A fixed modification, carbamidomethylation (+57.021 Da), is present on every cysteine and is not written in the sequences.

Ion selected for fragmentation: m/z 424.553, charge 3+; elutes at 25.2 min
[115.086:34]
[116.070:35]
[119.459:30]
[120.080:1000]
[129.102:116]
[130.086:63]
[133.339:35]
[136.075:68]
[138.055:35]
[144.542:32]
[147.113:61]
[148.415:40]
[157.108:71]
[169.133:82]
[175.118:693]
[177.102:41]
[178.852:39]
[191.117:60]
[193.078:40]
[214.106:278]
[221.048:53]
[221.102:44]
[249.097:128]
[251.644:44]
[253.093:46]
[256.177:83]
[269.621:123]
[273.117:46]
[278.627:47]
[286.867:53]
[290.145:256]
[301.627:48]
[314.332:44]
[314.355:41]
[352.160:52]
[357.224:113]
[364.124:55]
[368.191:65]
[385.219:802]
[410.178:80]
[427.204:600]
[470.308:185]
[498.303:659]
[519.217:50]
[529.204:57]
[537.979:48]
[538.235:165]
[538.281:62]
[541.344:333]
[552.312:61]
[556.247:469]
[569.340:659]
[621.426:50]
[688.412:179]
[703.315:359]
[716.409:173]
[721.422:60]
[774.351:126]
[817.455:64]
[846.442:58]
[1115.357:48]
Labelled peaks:
175.118 y1
290.145 y2
427.204 y3
214.106 y3(2+)
556.247 y4
278.627 y4(2+)
703.315 y5
352.160 y5(2+)
774.351 y6
256.177 b2
385.219 b3
498.303 b4
569.340 b5
716.409 b6
157.108 y1-H2O
273.117 y2-NH3
410.178 y3-NH3
538.235 y4-H2O
269.621 y4-H2O(2+)
120.080 b2-NH3(2+)
368.191 b3-NH3
552.312 b5-NH3
357.224 a3
470.308 a4
541.344 a5
688.412 a6
253.093 internal HD
529.204 internal FEHD
ID: RVELAFEHDR [near certain]
Mods: none; Chemical formula: C55H86N18O17; Calculated monoisotopic mass: 1270.6418 Da; Bond coverage: 8 of 9

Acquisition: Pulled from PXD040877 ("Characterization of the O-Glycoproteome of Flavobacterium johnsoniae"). The analysed material came from Flavobacterium johnsoniae UW101. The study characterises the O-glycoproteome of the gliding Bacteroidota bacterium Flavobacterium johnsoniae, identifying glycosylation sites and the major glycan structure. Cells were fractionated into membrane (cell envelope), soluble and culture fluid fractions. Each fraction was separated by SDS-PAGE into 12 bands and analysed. The sample: strain: UW101; extract: SDS-PAGE gel bands, trypsin digest. Enzymatic digestion was performed using trypsin. Tandem mass spectra were obtained on Orbitrap Fusion Lumos.